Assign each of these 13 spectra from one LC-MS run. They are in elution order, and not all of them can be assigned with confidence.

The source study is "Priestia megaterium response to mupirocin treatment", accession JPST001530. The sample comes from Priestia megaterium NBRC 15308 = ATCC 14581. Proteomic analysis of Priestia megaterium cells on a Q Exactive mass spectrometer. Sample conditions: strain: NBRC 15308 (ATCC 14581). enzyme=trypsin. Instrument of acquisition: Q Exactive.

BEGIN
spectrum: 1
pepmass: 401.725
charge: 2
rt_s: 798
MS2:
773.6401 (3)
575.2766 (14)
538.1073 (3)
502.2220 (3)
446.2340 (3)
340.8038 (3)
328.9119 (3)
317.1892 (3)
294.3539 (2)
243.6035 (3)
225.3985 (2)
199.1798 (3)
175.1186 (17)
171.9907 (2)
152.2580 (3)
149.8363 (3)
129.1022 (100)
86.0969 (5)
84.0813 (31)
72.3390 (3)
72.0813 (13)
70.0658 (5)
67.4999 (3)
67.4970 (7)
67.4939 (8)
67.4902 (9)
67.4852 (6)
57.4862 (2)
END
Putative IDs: {"KVDDLGR": 0.30, "another sequence or form": 0.70}
Neutral mass: 801.435 Da
Peak annotations: 175.1186 is y1, 575.2766 is y5, 72.0813 is imm. V, 84.0813 is imm. K-NH3, 86.0969 is imm. L/I

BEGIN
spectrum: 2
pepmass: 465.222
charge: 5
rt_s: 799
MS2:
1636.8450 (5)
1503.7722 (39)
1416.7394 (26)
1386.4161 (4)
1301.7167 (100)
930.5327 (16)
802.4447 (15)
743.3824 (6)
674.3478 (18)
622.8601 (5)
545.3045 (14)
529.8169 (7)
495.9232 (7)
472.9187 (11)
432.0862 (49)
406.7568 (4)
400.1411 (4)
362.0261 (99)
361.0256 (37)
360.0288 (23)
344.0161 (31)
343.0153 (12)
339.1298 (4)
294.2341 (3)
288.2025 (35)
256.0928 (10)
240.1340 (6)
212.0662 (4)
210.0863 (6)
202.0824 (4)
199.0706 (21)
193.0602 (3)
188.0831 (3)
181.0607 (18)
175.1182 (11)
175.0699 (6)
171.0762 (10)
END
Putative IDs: no reliable match
Neutral mass: 2321.074 Da

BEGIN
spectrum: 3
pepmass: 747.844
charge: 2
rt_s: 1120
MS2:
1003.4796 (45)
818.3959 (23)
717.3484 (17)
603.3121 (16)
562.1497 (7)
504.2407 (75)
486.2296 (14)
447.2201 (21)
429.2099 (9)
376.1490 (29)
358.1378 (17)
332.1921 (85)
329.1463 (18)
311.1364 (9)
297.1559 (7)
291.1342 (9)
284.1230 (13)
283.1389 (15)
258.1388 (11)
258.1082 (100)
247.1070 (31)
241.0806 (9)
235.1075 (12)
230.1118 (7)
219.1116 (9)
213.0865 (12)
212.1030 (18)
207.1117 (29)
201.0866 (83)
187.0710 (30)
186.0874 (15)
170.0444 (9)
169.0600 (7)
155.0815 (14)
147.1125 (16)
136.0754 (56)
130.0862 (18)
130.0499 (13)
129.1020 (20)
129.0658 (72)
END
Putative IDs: {"AGEAYGETNVGNGQK": 0.90}
Backbone bonds with an ion: 6 of 14; Neutral mass: 1493.673 Da
Peak annotations: 147.1125 is y1, 332.1921 is y3, 1003.4796 is y10, 129.0658 is b2, 258.1082 is b3, 329.1463 is b4, 129.1020 is y1-H2O, 130.0862 is y1-NH3, 429.2099 is y4-NH3, 486.2296 is y5-NH3, 311.1364 is b4-H2O, 230.1118 is a3, 169.0600 is internal GE-H2O, 186.0874 is internal GQ, 187.0710 is internal GE, 201.0866 is internal EA, 207.1117 is internal AY-CO, 235.1075 is internal AY, 136.0754 is imm. Y

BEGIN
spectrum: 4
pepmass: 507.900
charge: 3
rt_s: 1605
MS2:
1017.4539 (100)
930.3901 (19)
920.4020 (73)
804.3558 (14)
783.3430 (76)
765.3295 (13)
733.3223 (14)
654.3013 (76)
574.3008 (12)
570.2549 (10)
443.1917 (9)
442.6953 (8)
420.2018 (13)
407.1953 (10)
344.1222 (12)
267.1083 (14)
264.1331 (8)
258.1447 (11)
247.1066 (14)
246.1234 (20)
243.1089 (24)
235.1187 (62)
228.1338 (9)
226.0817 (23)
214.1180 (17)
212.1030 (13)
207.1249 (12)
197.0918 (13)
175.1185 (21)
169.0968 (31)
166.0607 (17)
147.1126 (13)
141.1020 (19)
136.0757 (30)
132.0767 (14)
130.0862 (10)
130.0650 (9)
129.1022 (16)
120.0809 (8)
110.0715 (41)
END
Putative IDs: {"VNQYPHEFSGGMR": 0.95}
Backbone bonds with an ion: 7 of 12; Neutral mass: 1520.678 Da
Peak annotations: 175.1185 is y1, 420.2018 is y4, 654.3013 is y6, 783.3430 is y7, 920.4020 is y8, 1017.4539 is y9, 214.1180 is b2, 765.3295 is y7-H2O, 197.0918 is b2-NH3, 207.1249 is internal PH-CO, 235.1187 is internal PH, 243.1089 is internal NQ, 267.1083 is internal HE, 110.0715 is imm. H, 120.0809 is imm. F, 136.0757 is imm. Y

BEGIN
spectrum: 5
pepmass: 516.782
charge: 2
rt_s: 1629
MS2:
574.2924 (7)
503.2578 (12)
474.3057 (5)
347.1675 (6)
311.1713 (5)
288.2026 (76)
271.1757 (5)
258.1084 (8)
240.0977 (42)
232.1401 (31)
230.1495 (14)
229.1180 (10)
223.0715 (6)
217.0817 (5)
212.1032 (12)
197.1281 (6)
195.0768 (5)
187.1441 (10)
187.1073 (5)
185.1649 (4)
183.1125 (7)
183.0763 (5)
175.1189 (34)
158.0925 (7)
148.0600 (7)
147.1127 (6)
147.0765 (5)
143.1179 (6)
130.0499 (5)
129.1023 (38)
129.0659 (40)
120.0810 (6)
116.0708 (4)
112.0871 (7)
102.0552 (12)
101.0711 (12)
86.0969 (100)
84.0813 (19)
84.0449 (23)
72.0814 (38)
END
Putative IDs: unassigned
Neutral mass: 1031.549 Da

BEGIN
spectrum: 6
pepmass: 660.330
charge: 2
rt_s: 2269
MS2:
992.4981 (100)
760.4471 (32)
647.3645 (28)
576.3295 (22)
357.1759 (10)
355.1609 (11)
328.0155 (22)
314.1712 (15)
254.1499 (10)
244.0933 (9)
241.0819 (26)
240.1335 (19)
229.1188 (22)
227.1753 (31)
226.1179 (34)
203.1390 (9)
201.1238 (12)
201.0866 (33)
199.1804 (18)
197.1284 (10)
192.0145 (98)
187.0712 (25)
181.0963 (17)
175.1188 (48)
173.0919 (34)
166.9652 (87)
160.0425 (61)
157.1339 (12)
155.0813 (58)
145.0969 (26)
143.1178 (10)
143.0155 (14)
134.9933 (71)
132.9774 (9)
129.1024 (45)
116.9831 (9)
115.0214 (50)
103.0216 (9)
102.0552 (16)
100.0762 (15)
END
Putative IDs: {"ATAELMEKNEIA": 0.50, "another sequence or form": 0.50}
Neutral mass: 1318.645 Da
Peak annotations: 203.1390 is y2, 173.0919 is b2, 314.1712 is y3-H2O, 155.0813 is b2-H2O, 226.1179 is b3-H2O, 355.1609 is b4-H2O, 145.0969 is a2, 102.0552 is imm. E

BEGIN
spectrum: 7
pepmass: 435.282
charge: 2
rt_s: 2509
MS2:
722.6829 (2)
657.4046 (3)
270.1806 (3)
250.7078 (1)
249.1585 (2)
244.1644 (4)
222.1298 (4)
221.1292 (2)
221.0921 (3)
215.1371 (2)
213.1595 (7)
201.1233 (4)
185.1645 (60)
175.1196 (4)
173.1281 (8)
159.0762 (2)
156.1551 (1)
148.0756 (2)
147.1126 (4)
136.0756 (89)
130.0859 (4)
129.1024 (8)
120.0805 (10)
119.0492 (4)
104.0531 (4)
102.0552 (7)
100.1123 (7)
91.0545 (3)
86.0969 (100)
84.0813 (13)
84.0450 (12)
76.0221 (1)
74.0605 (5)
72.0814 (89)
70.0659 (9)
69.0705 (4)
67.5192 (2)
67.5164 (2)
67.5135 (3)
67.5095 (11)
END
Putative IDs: no peptide assigned
Neutral mass: 868.549 Da

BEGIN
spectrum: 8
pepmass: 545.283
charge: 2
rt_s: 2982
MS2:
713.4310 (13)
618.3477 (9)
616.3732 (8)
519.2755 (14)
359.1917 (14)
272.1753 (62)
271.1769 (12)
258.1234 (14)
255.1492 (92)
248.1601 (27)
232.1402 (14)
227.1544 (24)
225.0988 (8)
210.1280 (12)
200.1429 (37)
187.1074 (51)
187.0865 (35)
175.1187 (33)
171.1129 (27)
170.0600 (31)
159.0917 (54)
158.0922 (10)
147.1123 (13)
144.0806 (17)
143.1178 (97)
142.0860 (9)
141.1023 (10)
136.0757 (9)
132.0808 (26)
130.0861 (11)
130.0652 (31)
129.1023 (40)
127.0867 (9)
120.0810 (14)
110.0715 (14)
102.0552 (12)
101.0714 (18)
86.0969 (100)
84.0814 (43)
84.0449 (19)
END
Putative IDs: {"WIGDQLETK": 0.80, "another sequence or form": 0.20}
Neutral mass: 1088.551 Da
Peak annotations: 147.1123 is y1, 248.1601 is y2, 618.3477 is y5, 129.1023 is y1-H2O, 130.0861 is y1-NH3, 359.1917 is y3-H2O, 272.1753 is a2, 84.0449 is imm. E-H2O, 84.0814 is imm. K-NH3, 86.0969 is imm. L/I, 101.0714 is imm. Q, 102.0552 is imm. E, 159.0917 is imm. W

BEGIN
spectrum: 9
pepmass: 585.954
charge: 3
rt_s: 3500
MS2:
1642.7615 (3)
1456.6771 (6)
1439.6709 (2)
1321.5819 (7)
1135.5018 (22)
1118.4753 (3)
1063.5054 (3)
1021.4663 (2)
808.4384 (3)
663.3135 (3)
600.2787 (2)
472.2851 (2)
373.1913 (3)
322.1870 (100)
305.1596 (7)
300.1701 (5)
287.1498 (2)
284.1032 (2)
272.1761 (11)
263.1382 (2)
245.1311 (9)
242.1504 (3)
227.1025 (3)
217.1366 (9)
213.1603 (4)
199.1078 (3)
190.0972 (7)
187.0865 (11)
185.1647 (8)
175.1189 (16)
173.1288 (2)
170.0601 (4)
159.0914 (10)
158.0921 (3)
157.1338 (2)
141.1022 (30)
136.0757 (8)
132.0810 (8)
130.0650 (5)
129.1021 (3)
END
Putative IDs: {"LWNQTEREVYDFR": 0.90}
Backbone bonds with an ion: 5 of 12; Neutral mass: 1754.840 Da
Peak annotations: 175.1189 is y1, 322.1870 is y2, 600.2787 is y4, 1456.6771 is y11, 1642.7615 is y12, 300.1701 is b2, 158.0921 is y1-NH3, 305.1596 is y2-NH3, 663.3135 is y10-NH3++, 272.1761 is a2, 263.1382 is internal VY, 136.0757 is imm. Y, 159.0914 is imm. W

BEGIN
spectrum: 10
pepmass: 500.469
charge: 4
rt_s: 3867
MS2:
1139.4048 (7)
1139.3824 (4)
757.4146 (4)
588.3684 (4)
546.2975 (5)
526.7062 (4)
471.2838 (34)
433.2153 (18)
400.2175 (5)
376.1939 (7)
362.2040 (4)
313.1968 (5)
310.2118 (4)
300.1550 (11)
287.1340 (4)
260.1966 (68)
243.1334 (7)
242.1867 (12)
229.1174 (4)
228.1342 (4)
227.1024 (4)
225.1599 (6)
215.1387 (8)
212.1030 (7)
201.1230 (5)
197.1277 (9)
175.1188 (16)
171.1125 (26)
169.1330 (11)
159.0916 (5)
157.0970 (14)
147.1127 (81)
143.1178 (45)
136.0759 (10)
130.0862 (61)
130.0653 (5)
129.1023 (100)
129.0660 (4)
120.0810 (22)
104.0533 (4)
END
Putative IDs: no reliable match
Neutral mass: 1997.847 Da

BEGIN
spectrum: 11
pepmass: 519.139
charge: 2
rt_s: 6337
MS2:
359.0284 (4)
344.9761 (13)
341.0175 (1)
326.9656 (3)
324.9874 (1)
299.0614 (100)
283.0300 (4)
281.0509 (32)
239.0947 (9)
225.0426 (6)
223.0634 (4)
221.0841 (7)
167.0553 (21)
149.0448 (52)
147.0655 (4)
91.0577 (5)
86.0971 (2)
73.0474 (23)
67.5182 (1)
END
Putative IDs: unidentified
Neutral mass: 1036.263 Da

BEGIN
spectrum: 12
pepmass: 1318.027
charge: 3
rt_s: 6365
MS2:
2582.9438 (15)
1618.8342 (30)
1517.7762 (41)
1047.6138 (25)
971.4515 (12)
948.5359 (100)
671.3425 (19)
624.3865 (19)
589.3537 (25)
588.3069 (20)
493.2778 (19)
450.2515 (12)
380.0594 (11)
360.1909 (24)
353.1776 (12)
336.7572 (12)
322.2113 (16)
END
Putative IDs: {"SGIGPVISNPIQSLSDVEKLGEITPEEDVPYVLDTIK": 0.60, "another sequence or form": 0.40}
Neutral mass: 3951.059 Da
Peak annotations: 589.3537 is y5, 948.5359 is y8, 1047.6138 is y9, 1517.7762 is y13, 1618.8342 is y14, 493.2778 is b6-H2O, 360.1909 is internal VPY, 588.3069 is internal PYVLD

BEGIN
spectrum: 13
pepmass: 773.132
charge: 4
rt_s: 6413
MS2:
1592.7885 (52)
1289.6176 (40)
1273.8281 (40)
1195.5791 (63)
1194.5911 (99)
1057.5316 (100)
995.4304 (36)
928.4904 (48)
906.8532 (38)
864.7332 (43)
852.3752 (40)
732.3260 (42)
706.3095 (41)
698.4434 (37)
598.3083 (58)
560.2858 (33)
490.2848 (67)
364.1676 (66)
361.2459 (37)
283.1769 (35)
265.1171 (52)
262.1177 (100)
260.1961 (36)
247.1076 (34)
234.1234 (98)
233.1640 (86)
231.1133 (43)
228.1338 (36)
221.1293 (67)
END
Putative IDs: {"AGINFTTVGETFLFSFYHEAMHVETIK": 0.60, "another sequence or form": 0.40}
Neutral mass: 3088.499 Da
Peak annotations: 260.1961 is y2, 361.2459 is y3, 490.2848 is y4, 928.4904 is y8, 1057.5316 is y9, 1194.5911 is y10